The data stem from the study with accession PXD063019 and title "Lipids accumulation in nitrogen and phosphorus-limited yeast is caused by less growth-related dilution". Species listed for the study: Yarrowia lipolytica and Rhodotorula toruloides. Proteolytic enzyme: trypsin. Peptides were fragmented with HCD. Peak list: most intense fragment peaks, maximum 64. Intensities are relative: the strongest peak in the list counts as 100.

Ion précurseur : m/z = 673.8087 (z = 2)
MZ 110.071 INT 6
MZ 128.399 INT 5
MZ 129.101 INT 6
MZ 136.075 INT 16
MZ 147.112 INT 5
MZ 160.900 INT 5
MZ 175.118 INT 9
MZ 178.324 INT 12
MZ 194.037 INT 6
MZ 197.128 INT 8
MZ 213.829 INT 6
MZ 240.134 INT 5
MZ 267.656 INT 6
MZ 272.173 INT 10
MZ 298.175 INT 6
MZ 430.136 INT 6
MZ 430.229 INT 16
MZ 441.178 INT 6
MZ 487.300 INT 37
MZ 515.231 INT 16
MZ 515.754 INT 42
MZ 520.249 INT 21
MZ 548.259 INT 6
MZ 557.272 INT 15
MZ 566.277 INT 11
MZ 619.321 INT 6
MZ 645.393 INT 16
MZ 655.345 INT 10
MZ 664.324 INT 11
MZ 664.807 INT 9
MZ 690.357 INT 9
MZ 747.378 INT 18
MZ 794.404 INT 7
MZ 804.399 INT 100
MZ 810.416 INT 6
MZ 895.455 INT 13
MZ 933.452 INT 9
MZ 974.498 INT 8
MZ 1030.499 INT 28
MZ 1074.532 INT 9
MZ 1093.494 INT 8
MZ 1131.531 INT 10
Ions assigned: 175.12 -> y1, 520.25 -> y6, 690.36 -> y8, 747.38 -> y9, 804.40 -> y10, 974.50 -> y12, 430.14 -> b4, 664.81 -> prec-H2O^2
Possible identities:
- GSC[Nethylmaleimide]GIGGGIGGGSSR - almost certain
Formula: C52H87N19O21S
Mass error: -1.2 ppm
Intensity explained: 32%
Bonds covered: 7 of 14
Order taken from the database: G1-C3, G8-I9, G10-S14